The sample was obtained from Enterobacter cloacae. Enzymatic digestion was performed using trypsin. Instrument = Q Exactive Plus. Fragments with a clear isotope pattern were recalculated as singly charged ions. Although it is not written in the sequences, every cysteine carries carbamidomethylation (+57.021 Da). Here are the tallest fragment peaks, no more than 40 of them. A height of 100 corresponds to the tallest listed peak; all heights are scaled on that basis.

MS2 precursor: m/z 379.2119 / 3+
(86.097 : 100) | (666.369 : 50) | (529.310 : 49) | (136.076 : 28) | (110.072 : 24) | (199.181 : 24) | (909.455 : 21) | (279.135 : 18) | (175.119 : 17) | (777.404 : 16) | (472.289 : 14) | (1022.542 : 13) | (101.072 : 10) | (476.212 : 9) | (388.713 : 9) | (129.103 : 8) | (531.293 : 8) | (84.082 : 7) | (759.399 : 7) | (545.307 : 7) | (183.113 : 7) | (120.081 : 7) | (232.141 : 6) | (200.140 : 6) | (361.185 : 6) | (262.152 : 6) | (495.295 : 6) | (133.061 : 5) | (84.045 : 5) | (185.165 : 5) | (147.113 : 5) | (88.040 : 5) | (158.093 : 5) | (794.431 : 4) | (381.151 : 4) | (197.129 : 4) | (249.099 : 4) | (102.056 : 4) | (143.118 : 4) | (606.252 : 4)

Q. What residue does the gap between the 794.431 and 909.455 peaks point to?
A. Gap: 115.024 | Match: aspartate (D) | Residue mass: 115.027

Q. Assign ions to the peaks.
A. 175.119 [y1] | 262.152 [y2] | 472.289 [y4] | 529.310 [y5] | 666.369 [y6] | 794.431 [y7] | 909.455 [y8] | 1022.542 [y9] | 158.093 [y1-NH3] | 777.404 [y7-NH3] | 388.713 [y7-H2O^2] | 199.181 [a2] | 381.151 [internal-DQH] | 84.045 [imm Q-NH3] | 86.097 [imm L/I] | 88.040 [imm D] | 101.072 [imm Q] | 110.072 [imm H]

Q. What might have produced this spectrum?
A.
1) LIDQHGPISR	99%